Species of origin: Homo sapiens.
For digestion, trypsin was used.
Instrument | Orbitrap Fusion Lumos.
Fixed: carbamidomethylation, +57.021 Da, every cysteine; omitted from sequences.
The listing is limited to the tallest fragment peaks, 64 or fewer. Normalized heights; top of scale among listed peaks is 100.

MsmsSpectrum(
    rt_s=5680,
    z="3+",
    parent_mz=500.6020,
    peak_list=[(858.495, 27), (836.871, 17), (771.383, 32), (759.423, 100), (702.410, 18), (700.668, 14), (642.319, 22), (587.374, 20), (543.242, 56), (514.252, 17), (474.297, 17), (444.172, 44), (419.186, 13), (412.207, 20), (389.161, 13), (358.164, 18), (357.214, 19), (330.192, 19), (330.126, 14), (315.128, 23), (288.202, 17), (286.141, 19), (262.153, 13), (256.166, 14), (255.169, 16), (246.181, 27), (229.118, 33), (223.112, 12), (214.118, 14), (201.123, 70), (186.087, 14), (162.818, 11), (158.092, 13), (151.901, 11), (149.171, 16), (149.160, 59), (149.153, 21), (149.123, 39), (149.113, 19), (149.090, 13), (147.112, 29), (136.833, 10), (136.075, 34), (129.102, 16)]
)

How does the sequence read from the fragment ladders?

With a charge of 3+, the precursor at m/z 500.6020 amounts to 1498.784 Da as a neutral molecule.

We read the y series from the C-terminus, starting from water plus a proton (19.018):
y1 147.112: +128.094 = K
y2 246.181: +99.069 = V
y4 474.297: +228.116 = possibly D + L/I, or E + V (order not shown)
y5 587.374: +113.077 = L/I
y6 702.410: +115.036 = D
y7 759.423: +57.013 = G
y8 858.495: +99.072 = V
From the last y ion up to MH+: 641.30 = a gap (residues unknown)

b ions read from the N-terminal end; the starting point is a proton (1.007):
b2 186.087: +185.080 = possibly A + N, or G + Q (order not shown)
b3 315.128: +129.041 = E
b4 444.172: +129.044 = E
b5 543.242: +99.070 = V
b6 642.319: +99.077 = V

Partial sequence: [185.080]EEVVVGDL[228.116]VK. I and L are not distinguished.

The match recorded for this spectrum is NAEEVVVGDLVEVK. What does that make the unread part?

NA weighs 185.080, for the gap of 185.080.
VE weighs 228.111, for the gap of 228.116.
The whole peptide comes to 1498.788 Da, against 1498.784 measured.

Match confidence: 0.99
Peak assignments: 129.102: y1-H2O, 147.112: y1, 158.092: a2, 186.087: b2, 201.123: internal EV-CO, 229.118: internal EV, 246.181: y2, 256.166: internal VVG, 286.141: internal GDL, 315.128: b3, 357.214: y3-H2O, 444.172: b4, 474.297: y4, 543.242: b5, 587.374: y5, 642.319: b6, 702.410: y6, 759.423: y7, 858.495: y8